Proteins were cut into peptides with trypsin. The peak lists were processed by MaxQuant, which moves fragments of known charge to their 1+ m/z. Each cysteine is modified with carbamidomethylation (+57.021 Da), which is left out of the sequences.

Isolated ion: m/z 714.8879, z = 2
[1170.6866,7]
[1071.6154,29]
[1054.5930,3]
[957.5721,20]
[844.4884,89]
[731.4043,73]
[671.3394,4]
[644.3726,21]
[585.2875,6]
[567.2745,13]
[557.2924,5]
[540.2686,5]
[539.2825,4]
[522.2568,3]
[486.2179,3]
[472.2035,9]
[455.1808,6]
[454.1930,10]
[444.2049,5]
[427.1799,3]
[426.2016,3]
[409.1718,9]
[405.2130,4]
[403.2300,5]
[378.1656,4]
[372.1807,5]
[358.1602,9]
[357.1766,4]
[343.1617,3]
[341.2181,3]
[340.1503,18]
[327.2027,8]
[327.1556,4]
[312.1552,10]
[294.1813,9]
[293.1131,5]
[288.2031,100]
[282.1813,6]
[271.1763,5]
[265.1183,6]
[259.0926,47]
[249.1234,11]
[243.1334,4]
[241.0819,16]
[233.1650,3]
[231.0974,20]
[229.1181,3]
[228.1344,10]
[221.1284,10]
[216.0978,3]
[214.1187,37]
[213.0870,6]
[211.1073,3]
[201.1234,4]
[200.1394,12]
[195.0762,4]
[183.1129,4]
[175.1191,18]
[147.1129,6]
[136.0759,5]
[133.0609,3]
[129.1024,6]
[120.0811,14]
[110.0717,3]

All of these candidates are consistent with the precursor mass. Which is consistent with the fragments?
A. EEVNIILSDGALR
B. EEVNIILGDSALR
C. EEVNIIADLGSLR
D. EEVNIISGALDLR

Select D (EEVNIISGALDLR). A count of matched b and y ions gives 11 for A, 11 for B, 11 for C and 13 for D.

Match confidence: confident
Matched peaks: 175.1191 -> y1; 183.1129 -> int IS-H2O; 200.1394 -> int NI-CO; 201.1234 -> int IS; 211.1073 -> int EV-H2O; 214.1187 -> int VN; 216.0978 -> int SGA; 228.1344 -> int NI; 229.1181 -> int EV; 231.0974 -> a2; 241.0819 -> b2-H2O; 259.0926 -> b2; 271.1763 -> y2-NH3; 288.2031 -> y2; 327.2027 -> int VNI; 340.1503 -> b3-H2O; 341.2181 -> int NII; 343.1617 -> int EVN; 357.1766 -> int GALD; 358.1602 -> b3; 403.2300 -> y3; 454.1930 -> b4-H2O; 455.1808 -> b4-NH3; 472.2035 -> b4; 557.2924 -> a5; 567.2745 -> b5-H2O; 585.2875 -> b5; 644.3726 -> y6; 731.4043 -> y7; 844.4884 -> y8; 957.5721 -> y9; 1054.5930 -> y10-NH3; 1071.6154 -> y10; 1170.6866 -> y11